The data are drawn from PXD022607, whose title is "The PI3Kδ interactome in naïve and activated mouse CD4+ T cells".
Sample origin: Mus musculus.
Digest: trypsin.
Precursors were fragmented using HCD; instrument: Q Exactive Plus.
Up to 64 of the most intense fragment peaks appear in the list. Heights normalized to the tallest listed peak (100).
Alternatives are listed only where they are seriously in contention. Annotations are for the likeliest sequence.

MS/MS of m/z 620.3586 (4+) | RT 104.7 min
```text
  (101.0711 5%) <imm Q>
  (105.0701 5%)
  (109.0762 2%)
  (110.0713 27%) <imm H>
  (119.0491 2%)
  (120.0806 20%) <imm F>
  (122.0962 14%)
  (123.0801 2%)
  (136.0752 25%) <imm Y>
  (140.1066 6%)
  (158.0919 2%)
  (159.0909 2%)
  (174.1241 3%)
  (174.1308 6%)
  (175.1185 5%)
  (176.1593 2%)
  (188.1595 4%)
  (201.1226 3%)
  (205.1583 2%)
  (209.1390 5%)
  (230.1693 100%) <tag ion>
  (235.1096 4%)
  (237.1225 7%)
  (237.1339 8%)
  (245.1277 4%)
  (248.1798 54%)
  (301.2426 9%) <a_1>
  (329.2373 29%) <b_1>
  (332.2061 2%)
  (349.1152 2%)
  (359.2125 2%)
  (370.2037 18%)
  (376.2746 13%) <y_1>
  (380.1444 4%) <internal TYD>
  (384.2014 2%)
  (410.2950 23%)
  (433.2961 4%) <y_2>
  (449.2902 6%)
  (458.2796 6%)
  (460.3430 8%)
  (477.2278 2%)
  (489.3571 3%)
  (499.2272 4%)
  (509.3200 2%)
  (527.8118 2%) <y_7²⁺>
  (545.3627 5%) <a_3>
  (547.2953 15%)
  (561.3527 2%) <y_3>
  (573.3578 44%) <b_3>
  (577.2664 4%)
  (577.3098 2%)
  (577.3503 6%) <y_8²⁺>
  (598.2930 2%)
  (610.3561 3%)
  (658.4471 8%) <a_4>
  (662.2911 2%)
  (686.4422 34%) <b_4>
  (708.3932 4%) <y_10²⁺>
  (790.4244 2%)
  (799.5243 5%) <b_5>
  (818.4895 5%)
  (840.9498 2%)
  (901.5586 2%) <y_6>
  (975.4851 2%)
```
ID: (+229.16)-VPFILTYDFVH(+15.99)VIQQGK(+229.16) - 55%
Neutral mass: 2477.405 Da